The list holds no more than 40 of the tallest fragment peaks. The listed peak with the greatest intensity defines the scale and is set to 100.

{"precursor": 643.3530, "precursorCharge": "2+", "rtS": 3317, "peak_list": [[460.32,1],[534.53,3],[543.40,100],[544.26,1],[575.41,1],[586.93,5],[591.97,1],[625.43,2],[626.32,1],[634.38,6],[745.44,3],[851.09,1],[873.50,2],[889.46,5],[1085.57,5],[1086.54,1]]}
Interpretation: LSPDQGLDLSIK
Conf.: 0.99
Molecular formula: C56H96N14O20
Bond coverage: 6 of 11
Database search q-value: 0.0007
Precursor neutral mass: 1284.691 Da
Fragment assignments: [(460.32, "y4"), (575.41, "y5"), (745.44, "y7"), (873.50, "y8"), (1085.57, "y10"), (543.40, "y10^2"), (586.93, "y11^2"), (534.53, "y10-H2O^2"), (634.38, "p-H2O^2"), (1086.54, "y10 13C")]

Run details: Proteins were proteolysed with trypsin. Instrument: LTQ Orbitrap Velos, CID. Fragment masses are of low resolution, good to about 0.5 m/z.